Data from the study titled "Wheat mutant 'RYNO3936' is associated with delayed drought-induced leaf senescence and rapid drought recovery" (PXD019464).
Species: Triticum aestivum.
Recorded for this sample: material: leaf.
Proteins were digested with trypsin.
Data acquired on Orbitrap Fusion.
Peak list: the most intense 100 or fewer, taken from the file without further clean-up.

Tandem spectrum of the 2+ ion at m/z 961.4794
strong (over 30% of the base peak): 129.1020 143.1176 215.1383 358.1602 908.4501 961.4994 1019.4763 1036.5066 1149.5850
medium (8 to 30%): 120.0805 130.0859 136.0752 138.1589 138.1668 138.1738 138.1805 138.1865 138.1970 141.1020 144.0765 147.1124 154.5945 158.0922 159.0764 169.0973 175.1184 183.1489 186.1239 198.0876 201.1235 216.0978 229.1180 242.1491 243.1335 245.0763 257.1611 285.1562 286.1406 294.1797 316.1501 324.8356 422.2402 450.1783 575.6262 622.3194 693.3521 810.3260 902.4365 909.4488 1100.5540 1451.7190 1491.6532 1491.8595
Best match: IEDLSSQLQSQAAEQFK
Confidence in the match: firm
Modified residues: none
Precursor mass error: +0.7 ppm
Explained intensity: 62%
Backbone bonds with an ion: 11 of 16
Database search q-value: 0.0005
Measured neutral mass: 1920.944 Da
Order not fixed by the main ion series: I1-E2, S5-Q7, S10-Q11, A13-E14
Annotation:
- b3+, 358.1602
- y8+, 908.4501
- y1-H2O+, 129.1020
- y10+, 1149.5850
- a2+, 215.1383
- y9+, 1036.5066
- y9-NH3+, 1019.4763
- y5+, 622.3194
- y2+, 294.1797
- b2+, 243.1335
- imm(F), 120.0805
- y1+, 147.1124
- int. ED, 245.0763
- y1-NH3+, 130.0859
- int. DL, 229.1180
- int. SQ-H2O, 198.0876
- y13+, 1451.7190
- y6+, 693.3521
- y8+ isotope, 909.4488
- int. DLS, 316.1501
- int. LS, 201.1235
- y3+, 422.2402
- int. QL, 242.1491
- int. SQ, 216.0978